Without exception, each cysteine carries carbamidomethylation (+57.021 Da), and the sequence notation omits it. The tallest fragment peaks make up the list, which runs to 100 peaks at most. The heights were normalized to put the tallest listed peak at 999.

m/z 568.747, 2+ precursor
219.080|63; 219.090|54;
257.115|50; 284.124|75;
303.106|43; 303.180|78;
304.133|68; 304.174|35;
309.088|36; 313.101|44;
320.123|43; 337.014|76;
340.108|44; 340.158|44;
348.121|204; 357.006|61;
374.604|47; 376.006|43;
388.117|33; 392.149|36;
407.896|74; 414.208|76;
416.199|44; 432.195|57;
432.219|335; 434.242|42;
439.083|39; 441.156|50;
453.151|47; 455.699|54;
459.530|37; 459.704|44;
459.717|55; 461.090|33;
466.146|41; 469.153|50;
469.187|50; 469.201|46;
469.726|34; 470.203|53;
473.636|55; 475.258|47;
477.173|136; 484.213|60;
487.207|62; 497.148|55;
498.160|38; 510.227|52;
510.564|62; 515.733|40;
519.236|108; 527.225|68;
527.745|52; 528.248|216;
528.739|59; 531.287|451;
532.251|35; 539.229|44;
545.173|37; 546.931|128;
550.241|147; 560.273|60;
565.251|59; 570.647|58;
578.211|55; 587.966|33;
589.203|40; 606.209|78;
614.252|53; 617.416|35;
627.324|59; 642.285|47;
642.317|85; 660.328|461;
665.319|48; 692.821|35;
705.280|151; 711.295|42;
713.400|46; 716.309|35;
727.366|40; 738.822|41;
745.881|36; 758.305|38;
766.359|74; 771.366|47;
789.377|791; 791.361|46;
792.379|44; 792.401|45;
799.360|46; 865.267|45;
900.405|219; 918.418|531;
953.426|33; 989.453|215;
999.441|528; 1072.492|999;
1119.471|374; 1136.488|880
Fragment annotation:
- prec, 1136.488
- y7, 789.377
- y8, 918.418
- y6, 660.328
- y5, 531.287
- y4, 432.219
- y8-H2O, 900.405
- y9, 989.453
- b3, 348.121
- b6, 705.280
- b4, 477.173
- y6-H2O, 642.317
- b5, 606.209
- y3, 303.180
- y4-H2O, 414.208
- b3-CH4SO, 284.124
- b2, 219.080
- int EEEV, 487.207
- y8^2, 459.717
- a5, 578.211
- y7-H2O, 771.366
- a3, 320.123
Putative peptide: M[+15.9949]AEEEVEAGR 99%
Modified residues: oxidation on M1; Calculated monoisotopic mass: 1135.4816 Da; Protein match: Oxidoreductase, FMN-binding (BruAb2_0331, Q579C2); Order not shown by the fragments: A8-R10

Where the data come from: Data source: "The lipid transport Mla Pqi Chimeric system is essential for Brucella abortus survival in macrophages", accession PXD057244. Sampled organism(s): Brucella abortus. Experimental condition: material: cell lysate; extract: Strep-tag affinity pull-down of MpcA (MagStrep XT beads). Enzyme: trypsin. Run on timsTOF Pro.